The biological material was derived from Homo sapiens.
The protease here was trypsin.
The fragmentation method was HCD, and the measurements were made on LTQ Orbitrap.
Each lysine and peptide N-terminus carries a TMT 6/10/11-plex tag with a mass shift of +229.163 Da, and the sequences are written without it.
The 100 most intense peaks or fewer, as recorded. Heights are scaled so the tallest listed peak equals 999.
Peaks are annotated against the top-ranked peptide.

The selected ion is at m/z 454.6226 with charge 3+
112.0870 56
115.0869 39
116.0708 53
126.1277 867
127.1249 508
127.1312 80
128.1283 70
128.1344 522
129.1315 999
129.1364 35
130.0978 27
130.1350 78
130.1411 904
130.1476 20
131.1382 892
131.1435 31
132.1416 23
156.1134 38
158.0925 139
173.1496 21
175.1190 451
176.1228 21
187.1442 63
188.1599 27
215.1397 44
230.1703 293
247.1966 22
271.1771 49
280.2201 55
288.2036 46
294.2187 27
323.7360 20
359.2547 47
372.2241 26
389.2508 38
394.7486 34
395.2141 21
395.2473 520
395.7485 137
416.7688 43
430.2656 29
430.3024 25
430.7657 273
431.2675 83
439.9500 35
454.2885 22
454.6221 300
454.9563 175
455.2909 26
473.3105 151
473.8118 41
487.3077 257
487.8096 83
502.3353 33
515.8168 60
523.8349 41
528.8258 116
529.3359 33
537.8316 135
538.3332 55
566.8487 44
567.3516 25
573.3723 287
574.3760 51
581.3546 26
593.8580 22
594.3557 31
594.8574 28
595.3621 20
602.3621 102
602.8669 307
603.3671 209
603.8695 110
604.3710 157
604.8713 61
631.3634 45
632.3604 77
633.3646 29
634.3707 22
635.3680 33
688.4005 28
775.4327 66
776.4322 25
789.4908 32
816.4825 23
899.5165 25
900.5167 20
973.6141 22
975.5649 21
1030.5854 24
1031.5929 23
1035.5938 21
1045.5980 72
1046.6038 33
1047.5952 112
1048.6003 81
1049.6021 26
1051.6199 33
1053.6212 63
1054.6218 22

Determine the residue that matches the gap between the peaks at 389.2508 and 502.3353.
Delta = 113.0845; match: leucine or isoleucine (L/I) (residue mass 113.0841).

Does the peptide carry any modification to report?
No modifications to list.

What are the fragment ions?
y1 (175.1190), y2 (288.2036), y3 (389.2508), y4 (502.3353), y5 (573.3723), y6 (688.4005), y7 (775.4327), b1++ (294.2187), b3 (789.4908), b3++ (395.2473), b4++ (430.7657), b5 (973.6141), b5++ (487.3077), b6++ (537.8316), y1-NH3 (158.0925), y2-NH3 (271.1771), y3-NH3 (372.2241), b6-H2O++ (528.8258), parent+++ (454.6221), int LT-CO (187.1442), int LT (215.1397), imm. R-NH3 (112.0870), cleaved tag (230.1703), reporter (126.1277), reporter (127.1249), reporter (127.1312), reporter (128.1283), reporter (128.1344), reporter (129.1315), reporter (129.1364), reporter (130.1350), reporter (130.1411), reporter (130.1476), reporter (131.1382), reporter (131.1435), reporter 13C (132.1416), y1 13C (176.1228), b3++ 13C (395.7485), b4++ 13C (431.2675), parent+++ 13C (454.9563), parent+++ 13C2 (455.2909), b5++ 13C (487.8096), b6++ 13C (538.3332), y5 13C (574.3760), y7 13C (776.4322)

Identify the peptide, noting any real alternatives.
  KSDALTLR (prob. 99%)